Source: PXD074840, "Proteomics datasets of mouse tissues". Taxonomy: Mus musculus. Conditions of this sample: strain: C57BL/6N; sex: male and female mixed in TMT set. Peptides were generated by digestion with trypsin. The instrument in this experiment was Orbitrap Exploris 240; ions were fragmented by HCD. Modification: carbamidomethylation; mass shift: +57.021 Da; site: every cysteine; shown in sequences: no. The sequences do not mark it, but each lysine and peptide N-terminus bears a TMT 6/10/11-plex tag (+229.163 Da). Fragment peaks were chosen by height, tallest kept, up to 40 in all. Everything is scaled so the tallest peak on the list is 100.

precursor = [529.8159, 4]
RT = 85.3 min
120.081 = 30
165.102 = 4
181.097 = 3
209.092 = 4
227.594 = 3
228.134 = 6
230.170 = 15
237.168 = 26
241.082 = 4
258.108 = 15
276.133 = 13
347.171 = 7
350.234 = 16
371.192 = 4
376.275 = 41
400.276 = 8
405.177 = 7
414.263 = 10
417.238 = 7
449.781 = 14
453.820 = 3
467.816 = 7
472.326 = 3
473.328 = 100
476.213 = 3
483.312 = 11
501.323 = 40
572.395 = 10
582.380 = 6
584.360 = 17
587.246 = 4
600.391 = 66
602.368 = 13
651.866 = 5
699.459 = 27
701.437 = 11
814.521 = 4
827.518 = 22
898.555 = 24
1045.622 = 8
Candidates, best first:
1. GLTVVQAFQELVEPK 99%
Theoretical neutral mass: 2115.2345 Da; Precursor error: -0.0 ppm; Intensity explained: 86%; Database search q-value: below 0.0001; Source protein: Farnesyl pyrophosphate synthase (Fdps, Q920E5); Residues the ladder does not order: G1-L2, Q9-E10
Peaks accounted for: [(120.08, "immonium F"), (228.13, "internal VQ"), (230.17, "tag ion"), (237.17, "y2++"), (258.11, "internal QE"), (276.13, "internal FQ"), (347.17, "internal QAF"), (371.19, "internal QEL"), (376.28, "y1"), (400.28, "b2"), (405.18, "internal FQE"), (473.33, "y2"), (476.21, "internal AFQE"), (483.31, "b3-H2O"), (501.32, "b3"), (572.40, "a4"), (582.38, "b4-H2O"), (584.36, "y3-H2O"), (600.39, "b4"), (602.37, "y3"), (699.46, "b5"), (701.44, "y4"), (814.52, "y5"), (827.52, "b6"), (898.56, "b7"), (1045.62, "b8")]